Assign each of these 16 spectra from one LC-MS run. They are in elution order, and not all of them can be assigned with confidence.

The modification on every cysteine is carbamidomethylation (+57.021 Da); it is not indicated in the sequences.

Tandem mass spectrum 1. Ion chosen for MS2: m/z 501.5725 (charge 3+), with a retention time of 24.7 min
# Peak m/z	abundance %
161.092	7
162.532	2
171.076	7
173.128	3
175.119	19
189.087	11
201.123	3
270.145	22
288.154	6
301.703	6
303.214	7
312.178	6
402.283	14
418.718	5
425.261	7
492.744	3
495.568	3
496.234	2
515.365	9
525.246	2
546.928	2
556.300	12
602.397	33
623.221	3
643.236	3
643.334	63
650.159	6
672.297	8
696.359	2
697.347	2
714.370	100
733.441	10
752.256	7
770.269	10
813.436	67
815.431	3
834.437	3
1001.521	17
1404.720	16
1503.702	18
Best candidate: SRS(ph)ETEMSLVKR
How sure: 55%
Also possible: S(ph)RSETEMSLVKR - 40%
Peak annotations, taking the likeliest candidate:
y5+ 602.40
y1+ 175.12
y3+ 402.28
b6+ 770.27
y6+ 733.44
y4+ 515.37
b6-H3PO4+ 672.30
b6-H2O+ 752.26
y2+ 303.21
y5++ 301.70
b5-H2O+ 623.22
prec-H2O+++ 495.57
Likely interfering peptide: STVASMIHR, charge 2, m/z 501.26; its peaks: b2+ 189.09, b3+ 288.15, y2+ 312.18, y3+ 425.26, y4+ 556.30, y5+ 643.33, y6+ 714.37, y7+ 813.44

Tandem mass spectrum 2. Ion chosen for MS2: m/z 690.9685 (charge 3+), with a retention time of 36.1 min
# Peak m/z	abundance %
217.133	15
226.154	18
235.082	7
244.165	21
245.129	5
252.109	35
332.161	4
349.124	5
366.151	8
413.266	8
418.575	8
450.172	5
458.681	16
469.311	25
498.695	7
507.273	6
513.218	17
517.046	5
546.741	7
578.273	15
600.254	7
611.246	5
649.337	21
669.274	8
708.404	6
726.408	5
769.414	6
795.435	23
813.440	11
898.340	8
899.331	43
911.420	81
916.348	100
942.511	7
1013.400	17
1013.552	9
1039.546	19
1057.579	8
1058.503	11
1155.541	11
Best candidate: NHNFSSNDPFSSTS(ph)PKPK
How sure: 80%
Also possible: NHNFSSNDPFSST(ph)SPKPK - 10%; NHNFSSNDPFSS(ph)TSPKPK - 5%
Peak annotations, taking the likeliest candidate:
b8+ 916.35
y8+ 911.42
b8-NH3+ 899.33
b2+ 252.11
y4+ 469.31
y2+ 244.17
y2-H2O+ 226.15
b4+ 513.22
b9+ 1013.40
b8++ 458.68
internal PF-CO 217.13
y10++ 578.27
y8-H3PO4+ 813.44
y10+ 1155.54
b6-H2O+ 669.27
b8-H2O+ 898.34
b3+ 366.15
b5+ 600.25
b2-NH3+ 235.08
b9-NH3++ 498.70
b3-NH3+ 349.12
y7-H3PO4+ 726.41
internal PF 245.13
internal PFS 332.16

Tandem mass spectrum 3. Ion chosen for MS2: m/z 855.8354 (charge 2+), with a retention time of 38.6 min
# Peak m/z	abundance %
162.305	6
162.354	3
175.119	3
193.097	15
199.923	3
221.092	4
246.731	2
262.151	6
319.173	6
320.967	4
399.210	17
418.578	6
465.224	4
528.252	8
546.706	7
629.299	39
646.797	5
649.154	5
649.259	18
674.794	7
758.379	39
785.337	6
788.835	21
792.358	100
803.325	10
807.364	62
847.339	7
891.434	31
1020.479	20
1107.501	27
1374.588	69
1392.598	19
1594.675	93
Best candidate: GYTS(ph)DSEVYTEHSR
How sure: 65%
Also possible: GYT(ph)SDSEVYTEHSR - 30%
Peak annotations, taking the likeliest candidate:
y6+ 792.36
y5+ 629.30
y7+ 891.43
y9+ 1107.50
y8+ 1020.48
y12-H3PO4+ 1392.60
y3+ 399.21
a2+ 193.10
y4+ 528.25
y2+ 262.15
b2+ 221.09
y1+ 175.12

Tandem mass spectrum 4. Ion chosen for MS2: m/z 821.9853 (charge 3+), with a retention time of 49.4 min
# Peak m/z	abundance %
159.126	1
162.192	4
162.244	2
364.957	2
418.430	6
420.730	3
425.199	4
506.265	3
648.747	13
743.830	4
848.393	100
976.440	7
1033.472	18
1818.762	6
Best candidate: EACS(ph)PVNEGDEYGGAPTNTCGAK
How sure: 55%
Also possible: something else - 45%
Peak annotations:
y8+ 848.39
y11+ 1033.47
y10+ 976.44

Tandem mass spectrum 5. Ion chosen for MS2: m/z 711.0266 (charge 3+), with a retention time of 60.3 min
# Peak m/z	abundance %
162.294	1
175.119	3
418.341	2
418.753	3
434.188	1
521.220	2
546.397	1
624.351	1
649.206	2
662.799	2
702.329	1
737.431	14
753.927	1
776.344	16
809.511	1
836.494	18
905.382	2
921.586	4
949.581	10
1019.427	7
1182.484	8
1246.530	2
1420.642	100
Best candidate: RPTPATLVIYNEPSASGDDK
How sure: 90%
Formula: C92H147N25O33
Share of listed intensity explained: 42%
Peak annotations:
b8+ 836.49
y8+ 776.34
b7+ 737.43
b9+ 949.58
y11+ 1182.48
y10+ 1019.43
a9+ 921.59
b8++ 418.75
y9+ 905.38
y5+ 521.22
b6+ 624.35
y4+ 434.19

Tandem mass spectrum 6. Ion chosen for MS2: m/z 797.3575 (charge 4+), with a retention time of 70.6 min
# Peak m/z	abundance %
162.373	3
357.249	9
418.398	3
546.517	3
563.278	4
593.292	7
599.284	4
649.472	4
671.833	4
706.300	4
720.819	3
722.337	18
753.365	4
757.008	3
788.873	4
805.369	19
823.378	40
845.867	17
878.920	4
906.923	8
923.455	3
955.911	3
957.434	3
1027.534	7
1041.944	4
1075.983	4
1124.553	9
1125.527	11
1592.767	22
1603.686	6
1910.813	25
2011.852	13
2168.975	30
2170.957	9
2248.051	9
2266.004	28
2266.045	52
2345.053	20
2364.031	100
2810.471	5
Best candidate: KYSDVETPPSATGYSYAEDSDSGVRS(ph)PLK
How sure: 70%
Also possible: KYSDVETPPSATGYSYAEDSDS(ph)GVRSPLK - 15%; something else - 15%
Peak annotations, taking the likeliest candidate:
y22+ 2364.03
y22-H3PO4+ 2266.05
b7+ 823.38
y21-H3PO4+ 2168.98
y17+ 1910.81
y15-H3PO4+ 1592.77
b7-H2O+ 805.37
b6+ 722.34
y15++ 845.87
y18+ 2011.85
y10+ 1125.53
y3+ 357.25
y17-H3PO4++ 906.92
b5+ 593.29
y14+ 1603.69
y13-H3PO4++ 671.83
y14-H3PO4++ 753.37
y19++ 1041.94
y18-H3PO4++ 957.43
y8+ 923.46
y13++ 720.82
y17++ 955.91

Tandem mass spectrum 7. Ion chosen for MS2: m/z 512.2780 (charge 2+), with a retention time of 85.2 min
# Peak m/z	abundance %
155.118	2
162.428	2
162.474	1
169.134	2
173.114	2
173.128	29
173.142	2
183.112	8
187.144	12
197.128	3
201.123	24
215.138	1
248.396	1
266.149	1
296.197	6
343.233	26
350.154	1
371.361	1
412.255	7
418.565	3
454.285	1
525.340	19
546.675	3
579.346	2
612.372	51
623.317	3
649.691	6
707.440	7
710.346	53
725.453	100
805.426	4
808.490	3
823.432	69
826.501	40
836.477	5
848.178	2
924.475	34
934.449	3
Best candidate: VTLSLS(ph)PVK
How sure: 99%
Formula: C43H79N10O16P
Share of listed intensity explained: 91%
Peak annotations:
y7-H3PO4+ 725.45
y7+ 823.43
y6+ 710.35
y6-H3PO4+ 612.37
y8-H3PO4+ 826.50
y8+ 924.48
a2+ 173.13
y3+ 343.23
b2+ 201.12
y5-H3PO4+ 525.34
internal TL-CO 187.14
b2-H2O+ 183.11
y4-H3PO4+ 412.26
b3-H2O+ 296.20
y7-H2O+ 805.43
y5+ 623.32
internal PV 197.13
internal PV-CO 169.13
internal TL 215.14

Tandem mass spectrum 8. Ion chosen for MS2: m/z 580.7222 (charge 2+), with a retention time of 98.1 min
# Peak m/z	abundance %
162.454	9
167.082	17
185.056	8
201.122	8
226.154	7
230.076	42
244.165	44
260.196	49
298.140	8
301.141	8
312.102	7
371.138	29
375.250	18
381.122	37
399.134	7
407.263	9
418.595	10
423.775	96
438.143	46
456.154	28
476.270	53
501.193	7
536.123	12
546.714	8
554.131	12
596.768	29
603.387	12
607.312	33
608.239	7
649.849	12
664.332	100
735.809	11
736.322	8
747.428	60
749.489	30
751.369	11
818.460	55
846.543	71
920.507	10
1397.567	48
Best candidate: (pyro)-QMS(ph)SGMSEIK
How sure: 95%
Formula: C43H74N11O20PS2
Share of listed intensity explained: 29%
Peak annotations:
y6+ 664.33
y4+ 476.27
y2+ 260.20
y5+ 607.31
b5-H3PO4+ 456.15
b5-H2O+ 536.12
b5+ 554.13
y7+ 751.37
b3-H3PO4+ 312.10
b4-H3PO4+ 399.13

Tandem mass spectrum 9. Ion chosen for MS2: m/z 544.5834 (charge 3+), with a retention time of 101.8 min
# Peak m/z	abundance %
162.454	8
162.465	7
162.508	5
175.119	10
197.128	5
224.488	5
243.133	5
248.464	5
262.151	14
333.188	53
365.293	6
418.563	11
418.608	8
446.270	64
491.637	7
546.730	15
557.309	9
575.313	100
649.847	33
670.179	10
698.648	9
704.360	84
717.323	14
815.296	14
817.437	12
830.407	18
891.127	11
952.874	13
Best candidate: S(ph)KSMTAELEELASR
How sure: 40%
Also possible: SKS(ph)MTAELEELASR - 40%; SKSMT(ph)AELEELASR - 20%
Peak annotations, taking the likeliest candidate:
y5+ 575.31
y6+ 704.36
y4+ 446.27
y3+ 333.19
b8-H3PO4+ 830.41
y2+ 262.15
b7+ 815.30
b7-H3PO4+ 717.32
y7+ 817.44
y1+ 175.12
y5-H2O+ 557.31
internal EL 243.13

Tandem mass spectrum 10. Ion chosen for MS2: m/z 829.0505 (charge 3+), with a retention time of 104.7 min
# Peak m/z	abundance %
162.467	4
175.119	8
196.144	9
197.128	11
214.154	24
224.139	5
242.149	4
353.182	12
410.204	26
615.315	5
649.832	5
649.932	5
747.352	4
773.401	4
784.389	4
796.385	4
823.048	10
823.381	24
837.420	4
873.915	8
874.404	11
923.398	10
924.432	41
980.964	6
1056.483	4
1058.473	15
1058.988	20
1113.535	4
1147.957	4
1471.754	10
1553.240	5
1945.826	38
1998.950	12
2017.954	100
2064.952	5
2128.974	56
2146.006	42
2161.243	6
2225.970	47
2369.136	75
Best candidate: QIQGLTCDLESLRGS(ph)NESLER
How sure: 45%
Also possible: QIQGLTCDLES(ph)LRGSNESLER - 35%; QIQGLTCDLESLRGSNES(ph)LER - 5%
Peak annotations, taking the likeliest candidate:
y18-H3PO4+ 2017.95
y19-H2O+ 2225.97
y19-H3PO4+ 2146.01
y16-H3PO4++ 924.43
y16+ 1945.83
b4-NH3+ 410.20
prec-NH3+++ 823.38
a2+ 214.15
y18++ 1058.47
b3-NH3+ 353.18
prec-H2O+++ 823.05
y13-H3PO4+ 1471.75
y15-H3PO4++ 873.92
y1+ 175.12
y17-H3PO4++ 980.96
b2-H2O+ 224.14
y5-H2O+ 615.32
b2+ 242.15
y6+ 747.35
prec-H3PO4+++ 796.39

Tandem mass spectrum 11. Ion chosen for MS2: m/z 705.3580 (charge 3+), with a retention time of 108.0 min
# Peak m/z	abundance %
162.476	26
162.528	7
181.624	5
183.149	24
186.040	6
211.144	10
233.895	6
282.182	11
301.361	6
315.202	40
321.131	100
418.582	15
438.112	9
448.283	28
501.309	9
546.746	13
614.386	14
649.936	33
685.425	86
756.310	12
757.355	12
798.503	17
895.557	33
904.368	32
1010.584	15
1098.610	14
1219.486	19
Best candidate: APKS(ph)PPMDISDPIAISVPAK
How sure: 90%
Formula: C91H153N22O31PS
Share of listed intensity explained: 56%
Peak annotations:
y7+ 685.43
y3+ 315.20
y9+ 895.56
b8+ 904.37
y9++ 448.28
internal PI-CO 183.15
b11+ 1219.49
y8+ 798.50
y10+ 1010.58
y6+ 614.39
internal PIA 282.18
internal PI 211.14
y5+ 501.31

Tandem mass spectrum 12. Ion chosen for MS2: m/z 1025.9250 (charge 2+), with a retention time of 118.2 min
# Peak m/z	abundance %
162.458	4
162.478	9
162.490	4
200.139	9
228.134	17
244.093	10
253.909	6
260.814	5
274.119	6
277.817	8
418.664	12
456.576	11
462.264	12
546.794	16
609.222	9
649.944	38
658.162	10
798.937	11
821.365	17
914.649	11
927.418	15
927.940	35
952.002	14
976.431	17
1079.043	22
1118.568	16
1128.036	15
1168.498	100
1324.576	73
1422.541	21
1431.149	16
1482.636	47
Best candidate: NLNESAGVFS(ph)MDEDSLSR
How sure: 90%
Formula: C80H128N23O36PS
Share of listed intensity explained: 50%
Peak annotations:
y10-H3PO4+ 1168.50
y12-H3PO4+ 1324.58
y14-H3PO4+ 1482.64
y12+ 1422.54
b2+ 228.13
y7+ 821.37
y4+ 462.26
internal NE 244.09
a2+ 200.14

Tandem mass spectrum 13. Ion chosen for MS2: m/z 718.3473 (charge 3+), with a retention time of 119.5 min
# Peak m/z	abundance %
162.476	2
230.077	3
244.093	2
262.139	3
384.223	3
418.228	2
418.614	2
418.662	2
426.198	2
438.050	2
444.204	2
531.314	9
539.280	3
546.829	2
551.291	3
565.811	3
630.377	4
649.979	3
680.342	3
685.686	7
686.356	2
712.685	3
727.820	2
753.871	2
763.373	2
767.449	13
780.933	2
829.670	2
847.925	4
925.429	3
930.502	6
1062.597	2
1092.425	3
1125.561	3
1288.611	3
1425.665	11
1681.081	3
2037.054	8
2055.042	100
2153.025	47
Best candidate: (pyro)-QRTLS(ph)TSGESLYHVLGVDK
How sure: 45%
Also possible: (pyro)-QRTLSTS(ph)GESLYHVLGVDK - 20%; (pyro)-QRT(ph)LSTSGESLYHVLGVDK - 20%; (pyro)-QRTLST(ph)SGESLYHVLGVDK - 10%
Peak annotations, taking the likeliest candidate:
prec+ 2153.03
b13-H3PO4+ 1425.67
y5+ 531.31
prec-H3PO4+++ 685.69
y8+ 930.50
y6+ 630.38
b16-H3PO4++ 847.93
b9-H3PO4+ 925.43
b12-H3PO4+ 1288.61
y2+ 262.14
b10-H2O+ 1092.43
y10++ 565.81
y7++ 384.22
b5-H3PO4+ 551.29
y4+ 418.23

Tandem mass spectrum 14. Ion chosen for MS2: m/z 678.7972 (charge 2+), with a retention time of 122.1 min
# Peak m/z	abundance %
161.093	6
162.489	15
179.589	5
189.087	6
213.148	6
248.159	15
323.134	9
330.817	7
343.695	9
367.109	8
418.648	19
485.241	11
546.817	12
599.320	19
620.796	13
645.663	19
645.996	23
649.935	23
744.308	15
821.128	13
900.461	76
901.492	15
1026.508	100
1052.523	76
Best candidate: TSTS(ph)PGFGFFTK
How sure: 85%
Also possible: something else - 15%
Formula: C60H86N13O21P
Share of listed intensity explained: 25%
Peak annotations:
y8+ 900.46
y5+ 599.32
y2+ 248.16
y9-H3PO4++ 485.24
b2+ 189.09
a2+ 161.09

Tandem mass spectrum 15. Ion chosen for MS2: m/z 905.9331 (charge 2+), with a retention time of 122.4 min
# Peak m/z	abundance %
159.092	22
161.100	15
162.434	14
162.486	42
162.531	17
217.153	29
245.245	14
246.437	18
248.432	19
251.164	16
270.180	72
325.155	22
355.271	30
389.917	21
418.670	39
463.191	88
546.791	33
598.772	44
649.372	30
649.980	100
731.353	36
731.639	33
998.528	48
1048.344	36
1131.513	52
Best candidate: VGLLSSQNQASS(ph)PSGTVV
How sure: 50%
Also possible: something else - 50%
Peak annotations:
b3+ 270.18
b10+ 998.53
y2+ 217.15

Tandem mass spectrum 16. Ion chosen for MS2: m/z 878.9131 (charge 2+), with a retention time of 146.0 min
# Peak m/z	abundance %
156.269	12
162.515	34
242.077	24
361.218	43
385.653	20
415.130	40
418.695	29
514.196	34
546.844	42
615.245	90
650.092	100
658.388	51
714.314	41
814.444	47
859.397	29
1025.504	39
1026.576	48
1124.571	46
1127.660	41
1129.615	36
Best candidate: (ac)-MDGSVTVLSS(ph)PTVSVR
How sure: 75%
Also possible: (ac)-MDGSVTVLS(ph)SPTVSVR - 10%
Peak annotations, taking the likeliest candidate:
b6-H2O+ 615.25
y6+ 658.39
y10-H3PO4+ 1026.58
y8-H3PO4+ 814.44
y10+ 1124.57
y3+ 361.22
b7-H2O+ 714.31
y11-H3PO4+ 1127.66
b4-H2O+ 415.13
y9+ 1025.50
b5-H2O+ 514.20

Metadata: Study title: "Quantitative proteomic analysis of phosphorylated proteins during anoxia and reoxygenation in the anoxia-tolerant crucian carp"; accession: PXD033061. Sample from Carassius carassius. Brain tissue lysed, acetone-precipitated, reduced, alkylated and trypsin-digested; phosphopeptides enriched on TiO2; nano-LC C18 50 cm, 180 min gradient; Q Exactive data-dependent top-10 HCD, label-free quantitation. Recorded for this sample: material: brain; extract: phosphopeptides (TiO2 enrichment). The peptides result from digestion with trypsin. Measurements were performed with Q Exactive as the instrument.